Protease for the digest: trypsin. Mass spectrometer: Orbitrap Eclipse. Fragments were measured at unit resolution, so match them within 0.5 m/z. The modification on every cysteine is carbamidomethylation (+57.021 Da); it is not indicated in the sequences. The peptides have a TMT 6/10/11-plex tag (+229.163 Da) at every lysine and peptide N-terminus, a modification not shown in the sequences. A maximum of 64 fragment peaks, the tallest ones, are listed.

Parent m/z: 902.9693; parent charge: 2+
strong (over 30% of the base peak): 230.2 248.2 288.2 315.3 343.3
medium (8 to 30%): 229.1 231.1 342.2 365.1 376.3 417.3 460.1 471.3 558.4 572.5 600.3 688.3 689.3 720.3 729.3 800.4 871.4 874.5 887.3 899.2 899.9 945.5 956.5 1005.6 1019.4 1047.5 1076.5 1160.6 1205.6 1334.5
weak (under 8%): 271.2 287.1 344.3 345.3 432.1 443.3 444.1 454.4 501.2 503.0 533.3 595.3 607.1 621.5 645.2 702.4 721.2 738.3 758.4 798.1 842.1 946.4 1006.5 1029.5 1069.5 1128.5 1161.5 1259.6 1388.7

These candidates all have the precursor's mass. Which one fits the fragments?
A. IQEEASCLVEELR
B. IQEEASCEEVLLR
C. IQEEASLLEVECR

The answer is A. In terms of matched b and y ions, the counts are 20 for A, 15 for B and 12 for C.

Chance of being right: 99%
Interpreted peaks:
- y(2), 288.2
- a(1), 315.3
- b(1), 343.3
- y(9), 1076.5
- b(4), 729.3
- b(3), 600.3
- b(7), 1047.5
- b(2), 471.3
- b(5), 800.4
- b(6), 887.3
- y(10), 1205.6
- b(8), 1160.6
- y(3), 417.3
- y(11), 1334.5
- y(8), 1005.6
- b(8) isotope, 1161.5
- y(6), 758.4
- y(2)-NH3, 271.2
- b(10), 1388.7
- y(5), 645.2
- b(9), 1259.6
- b(7)-H2O, 1029.5
- y(8) isotope, 1006.5
- a(2), 443.3